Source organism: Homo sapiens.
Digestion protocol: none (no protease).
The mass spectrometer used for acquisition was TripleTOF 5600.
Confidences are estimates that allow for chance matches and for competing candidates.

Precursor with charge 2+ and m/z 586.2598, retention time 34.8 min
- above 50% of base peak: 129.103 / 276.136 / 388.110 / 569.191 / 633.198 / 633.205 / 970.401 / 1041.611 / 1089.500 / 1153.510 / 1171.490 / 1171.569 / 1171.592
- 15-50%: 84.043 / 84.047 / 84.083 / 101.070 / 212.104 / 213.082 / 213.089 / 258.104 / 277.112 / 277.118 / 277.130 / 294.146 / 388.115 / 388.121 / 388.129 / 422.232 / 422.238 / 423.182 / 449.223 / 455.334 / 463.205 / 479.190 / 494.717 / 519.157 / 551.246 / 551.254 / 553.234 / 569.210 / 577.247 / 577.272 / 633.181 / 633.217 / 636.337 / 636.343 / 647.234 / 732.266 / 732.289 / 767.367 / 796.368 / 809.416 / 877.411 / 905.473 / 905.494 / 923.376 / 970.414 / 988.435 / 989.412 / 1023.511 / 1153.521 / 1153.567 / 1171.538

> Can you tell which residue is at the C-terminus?
F, that is, phenylalanine.

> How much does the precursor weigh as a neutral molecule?
The calculation (m/z − 1.00728) × 2 returns 1170.505 Da.

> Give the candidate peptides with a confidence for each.
QEM[Oxidation]MDVKQF - high

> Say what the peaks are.
84.043 = imm E-H2O, 101.070 = a1, 258.104 = b2, 277.118 = y2-NH3, 294.146 = y2, 388.115 = b3-NH3, 422.238 = y3, 494.717 = b8-H2O++, 519.157 = b4-NH3, 577.247 = precursor-H2O++, 633.198 = b5-H2O, 636.337 = y5, 732.266 = b6-H2O, 767.367 = y6, 988.435 = b8-H2O, 989.412 = b8-NH3

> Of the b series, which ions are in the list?
b2.

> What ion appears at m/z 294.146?
The annotation at m/z 294.146 is y2, which stands for the last 2 residues (QF), charge 1+.